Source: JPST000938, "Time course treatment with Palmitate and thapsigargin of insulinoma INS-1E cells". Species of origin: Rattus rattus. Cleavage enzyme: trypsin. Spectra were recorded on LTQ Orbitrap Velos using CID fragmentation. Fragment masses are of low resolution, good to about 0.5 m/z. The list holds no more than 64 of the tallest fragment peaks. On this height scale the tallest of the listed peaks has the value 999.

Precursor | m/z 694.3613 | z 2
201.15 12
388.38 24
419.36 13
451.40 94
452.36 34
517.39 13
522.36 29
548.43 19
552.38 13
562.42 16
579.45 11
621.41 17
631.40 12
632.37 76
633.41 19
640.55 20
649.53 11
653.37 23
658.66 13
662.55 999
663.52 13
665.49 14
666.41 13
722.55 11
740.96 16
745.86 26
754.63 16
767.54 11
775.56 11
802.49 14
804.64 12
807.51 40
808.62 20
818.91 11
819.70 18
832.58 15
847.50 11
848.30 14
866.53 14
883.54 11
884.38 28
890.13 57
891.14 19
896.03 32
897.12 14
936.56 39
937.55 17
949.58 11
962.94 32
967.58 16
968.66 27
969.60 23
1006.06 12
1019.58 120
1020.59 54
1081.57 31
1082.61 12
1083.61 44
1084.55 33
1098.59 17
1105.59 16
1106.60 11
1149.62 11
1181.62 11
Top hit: [+304.2054]-M[+15.9949]EDAVTFVR
Chance of being right: 90%
Alternative assignments: none
Formula: C53[13C]7H98N15[15N]O19S
Theoretical neutral mass: 1386.7120 Da
Precursor error: -2.9 ppm
Explained intensity: 6%
Cleavages seen: 3 of 8
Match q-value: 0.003
From protein: FAST kinase domain-containing protein 2, mitochondrial (Fastkd2, Q5M7V7)
Precursor neutral mass: 1386.708 Da
Explained peaks: y4 = 522.36, y7 +DAV = 807.51, y8 +E = 936.56, y7 13C = 808.62, y8 13C = 937.55